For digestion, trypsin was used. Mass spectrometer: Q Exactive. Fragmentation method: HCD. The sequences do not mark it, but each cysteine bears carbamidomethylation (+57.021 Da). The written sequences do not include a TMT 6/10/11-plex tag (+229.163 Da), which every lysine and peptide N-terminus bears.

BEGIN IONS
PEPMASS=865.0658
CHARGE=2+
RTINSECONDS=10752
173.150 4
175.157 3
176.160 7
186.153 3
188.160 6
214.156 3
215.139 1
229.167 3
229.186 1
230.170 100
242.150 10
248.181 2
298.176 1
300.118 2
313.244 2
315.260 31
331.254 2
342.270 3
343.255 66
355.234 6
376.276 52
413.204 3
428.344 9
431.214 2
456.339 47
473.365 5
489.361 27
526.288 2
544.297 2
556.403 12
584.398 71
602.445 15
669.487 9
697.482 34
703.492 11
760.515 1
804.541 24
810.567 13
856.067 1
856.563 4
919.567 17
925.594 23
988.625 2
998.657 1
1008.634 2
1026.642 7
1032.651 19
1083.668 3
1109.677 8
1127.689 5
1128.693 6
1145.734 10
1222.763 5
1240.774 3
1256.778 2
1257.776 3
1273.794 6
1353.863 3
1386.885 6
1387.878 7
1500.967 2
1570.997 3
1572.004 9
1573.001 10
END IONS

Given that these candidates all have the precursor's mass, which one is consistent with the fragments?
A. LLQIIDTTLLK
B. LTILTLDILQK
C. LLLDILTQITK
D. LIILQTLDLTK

The peptide is LLQIIDTTLLK (A). For the b and y ions, the match counts are 20 for A, 4 for B, 6 for C and 8 for D.

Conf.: 99%
Labelled peaks: {"214.156": "LQ-CO internal", "215.139": "TL internal", "230.170": "whole tag", "242.150": "LQ internal", "315.260": "a1", "343.255": "b1", "355.234": "LQI internal", "376.276": "y1", "428.344": "a2", "431.214": "IDTT internal", "456.339": "b2", "489.361": "y2", "556.403": "a3", "584.398": "b3", "602.445": "y3", "669.487": "a4", "697.482": "b4", "703.492": "y4", "804.541": "y5", "810.567": "b5", "856.067": "prec-H2O 2+", "919.567": "y6", "925.594": "b6", "1008.634": "b7-H2O", "1026.642": "b7", "1032.651": "y7", "1109.677": "b8-H2O", "1127.689": "b8", "1128.693": "b8 iso1", "1145.734": "y8", "1222.763": "b9-H2O", "1240.774": "b9", "1256.778": "y9-NH3", "1257.776": "y9-NH3 iso1", "1273.794": "y9", "1353.863": "b10", "1386.885": "y10", "1387.878": "y10 iso1"}